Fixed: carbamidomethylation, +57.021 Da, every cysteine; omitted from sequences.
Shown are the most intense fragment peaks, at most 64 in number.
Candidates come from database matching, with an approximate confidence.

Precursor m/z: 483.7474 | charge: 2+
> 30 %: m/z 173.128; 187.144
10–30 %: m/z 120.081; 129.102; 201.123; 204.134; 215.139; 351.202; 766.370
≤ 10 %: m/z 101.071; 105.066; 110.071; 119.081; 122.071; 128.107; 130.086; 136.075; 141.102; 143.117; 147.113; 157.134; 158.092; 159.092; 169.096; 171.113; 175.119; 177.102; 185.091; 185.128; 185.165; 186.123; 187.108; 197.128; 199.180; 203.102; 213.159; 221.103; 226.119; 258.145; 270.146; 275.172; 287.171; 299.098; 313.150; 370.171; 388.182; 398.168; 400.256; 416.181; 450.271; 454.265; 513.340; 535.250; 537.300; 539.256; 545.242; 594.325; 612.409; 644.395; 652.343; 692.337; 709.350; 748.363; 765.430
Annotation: 173.128 -> a2, 766.370 -> y8, 351.202 -> y3, 129.102 -> y1-H2O, 201.123 -> b2, 204.134 -> y2, 120.081 -> immonium F, 594.325 -> y6, 147.113 -> y1, 130.086 -> y1-NH3, 186.123 -> y2-H2O, 748.363 -> y8-H2O, 143.117 -> IG-CO internal, 709.350 -> y7, 450.271 -> y4, 187.108 -> y2-NH3, 537.300 -> y5, 171.113 -> IG internal, 258.145 -> b3
Hits: {"SIGN(+0.98)GSVFGK": 0.99}
Modified residues: deamidation on N4; Molecular formula: C42H67N11O15; Theoretical neutral mass: 965.4818 Da; Matched intensity: 59%; Source protein: Malate dehydrogenase, cytoplasmic (MDH1, P40925); Residues: 23-32; Order not shown by the fragments: S1-I2

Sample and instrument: Sample organism: Homo sapiens. Fragmentation by HCD.